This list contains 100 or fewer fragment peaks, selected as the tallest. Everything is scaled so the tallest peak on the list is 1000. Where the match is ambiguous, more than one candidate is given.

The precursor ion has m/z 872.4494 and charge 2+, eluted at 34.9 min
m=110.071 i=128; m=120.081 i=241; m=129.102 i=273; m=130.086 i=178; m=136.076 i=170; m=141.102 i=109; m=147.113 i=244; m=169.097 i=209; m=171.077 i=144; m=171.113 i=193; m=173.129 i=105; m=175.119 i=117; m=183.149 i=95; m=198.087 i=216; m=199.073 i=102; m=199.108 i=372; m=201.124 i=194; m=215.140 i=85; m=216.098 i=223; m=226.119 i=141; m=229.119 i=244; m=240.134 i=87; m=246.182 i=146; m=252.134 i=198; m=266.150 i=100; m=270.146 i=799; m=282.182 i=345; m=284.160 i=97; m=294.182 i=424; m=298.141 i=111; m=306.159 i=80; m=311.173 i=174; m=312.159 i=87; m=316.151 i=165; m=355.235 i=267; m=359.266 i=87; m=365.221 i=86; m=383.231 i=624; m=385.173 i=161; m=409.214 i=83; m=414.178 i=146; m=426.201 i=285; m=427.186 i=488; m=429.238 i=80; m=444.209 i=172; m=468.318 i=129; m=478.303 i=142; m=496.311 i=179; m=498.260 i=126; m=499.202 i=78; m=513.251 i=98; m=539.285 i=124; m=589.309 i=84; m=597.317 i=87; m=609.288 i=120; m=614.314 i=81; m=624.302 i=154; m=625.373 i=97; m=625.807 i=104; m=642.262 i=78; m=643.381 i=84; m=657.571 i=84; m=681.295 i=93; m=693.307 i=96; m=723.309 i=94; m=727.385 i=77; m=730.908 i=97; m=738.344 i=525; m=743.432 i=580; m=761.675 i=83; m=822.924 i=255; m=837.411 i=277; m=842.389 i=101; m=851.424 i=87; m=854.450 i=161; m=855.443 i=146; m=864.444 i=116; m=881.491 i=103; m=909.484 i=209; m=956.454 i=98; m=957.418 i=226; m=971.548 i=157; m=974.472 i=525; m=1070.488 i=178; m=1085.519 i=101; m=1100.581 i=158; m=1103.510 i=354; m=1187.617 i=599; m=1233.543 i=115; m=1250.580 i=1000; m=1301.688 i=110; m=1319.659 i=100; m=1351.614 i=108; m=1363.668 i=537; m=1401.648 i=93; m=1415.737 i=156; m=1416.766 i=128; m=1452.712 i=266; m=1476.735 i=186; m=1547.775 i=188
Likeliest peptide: QSIDISEVEPASEIVK (very likely, 90%)
Backbone bonds with an ion: 10 of 15
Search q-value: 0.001
Protein: Glutamate synthase [NADH] (Glts, M9NFH8)
What each peak is: 129.102 [y1-18], 130.086 [y1-17], 147.113 [y1], 198.087 [b2-18], 199.073 [b2-17], 216.098 [b2], 246.182 [y2], 298.141 [internal EPA], 311.173 [b3-18], 312.159 [b3-17], 316.151 [internal SID], 359.266 [y3], 385.173 [internal EPAS], 426.201 [b4-18], 427.186 [b4-17], 429.238 [internal SIDI], 444.209 [b4], 498.260 [internal PASEI], 539.285 [b5-18], 743.432 [y7], 855.443 [y8-17], 971.548 [y9], 1100.581 [y10], 1187.617 [y11], 1415.737 [y13]

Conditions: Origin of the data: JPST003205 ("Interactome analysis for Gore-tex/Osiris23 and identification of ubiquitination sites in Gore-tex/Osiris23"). Sample species: Drosophila melanogaster. The sample: strain: Schneider 2 (S2) cells; material: cultured cells; medium: Sf-900II serum-free medium. The enzyme used for digestion was trypsin.